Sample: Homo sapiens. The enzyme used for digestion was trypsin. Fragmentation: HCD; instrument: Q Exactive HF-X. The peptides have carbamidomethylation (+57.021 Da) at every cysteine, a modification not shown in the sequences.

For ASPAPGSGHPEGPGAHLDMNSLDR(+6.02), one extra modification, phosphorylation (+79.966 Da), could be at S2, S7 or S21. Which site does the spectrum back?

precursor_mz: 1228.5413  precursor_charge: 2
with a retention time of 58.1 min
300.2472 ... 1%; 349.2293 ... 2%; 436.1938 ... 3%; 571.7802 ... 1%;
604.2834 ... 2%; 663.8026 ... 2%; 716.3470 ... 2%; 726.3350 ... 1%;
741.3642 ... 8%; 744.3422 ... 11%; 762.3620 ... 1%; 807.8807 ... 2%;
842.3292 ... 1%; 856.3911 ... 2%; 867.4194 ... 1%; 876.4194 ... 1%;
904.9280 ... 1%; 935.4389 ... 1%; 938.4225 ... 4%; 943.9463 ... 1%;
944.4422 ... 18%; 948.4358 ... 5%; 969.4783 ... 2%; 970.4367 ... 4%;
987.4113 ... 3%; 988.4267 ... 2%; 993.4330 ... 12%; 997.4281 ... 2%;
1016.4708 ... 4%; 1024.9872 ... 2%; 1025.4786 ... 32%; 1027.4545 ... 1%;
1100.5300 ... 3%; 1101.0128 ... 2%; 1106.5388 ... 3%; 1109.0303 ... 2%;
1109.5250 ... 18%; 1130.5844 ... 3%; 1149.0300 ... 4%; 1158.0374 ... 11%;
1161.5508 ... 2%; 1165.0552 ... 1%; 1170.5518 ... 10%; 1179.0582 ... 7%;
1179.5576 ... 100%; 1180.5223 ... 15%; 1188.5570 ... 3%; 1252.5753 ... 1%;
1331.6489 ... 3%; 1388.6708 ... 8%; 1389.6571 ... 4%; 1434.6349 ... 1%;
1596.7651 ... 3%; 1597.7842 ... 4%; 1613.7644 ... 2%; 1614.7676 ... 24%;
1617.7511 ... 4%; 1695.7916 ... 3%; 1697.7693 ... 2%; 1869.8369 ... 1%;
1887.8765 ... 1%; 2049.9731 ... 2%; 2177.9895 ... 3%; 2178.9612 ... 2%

The peptide is AS(+79.97)PAPGSGHPEGPGAHLDMNSLDR(+6.02), with the modification on S2. y18++ at 948.4358, y20++ at 1025.4786 and y22++ at 1109.5250 can be matched with the modification on S2, but not with it on S7. S2, not S21, is consistent with y20++ at 1025.4786, y22++ at 1109.5250 and y15 at 1614.7676.

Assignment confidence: almost certain, 98%
Peaks accounted for:
y6 741.36
y7 856.39
y8 969.48
y9 1106.54
y12 1331.65
y13 1388.67
y15 1614.77
y15++ 807.88
y16++ 876.42
y17++ 904.93
y18++ 948.44
y20 2049.97
y20++ 1025.48
y22++ 1109.53
b9 842.33
y15-H2O 1596.77
y16-H2O++ 867.42
y20-H2O++ 1016.47
y22-H2O++ 1100.53
y22-NH3++ 1101.01
b9-H3PO4 744.34
b11-H3PO4 970.44
b12-H3PO4 1027.45
b15-H3PO4 1252.58
b18-H3PO4 1617.75
b23-H3PO4 2177.99
precursor-H3PO4++ 1179.56
int PGSGH 436.19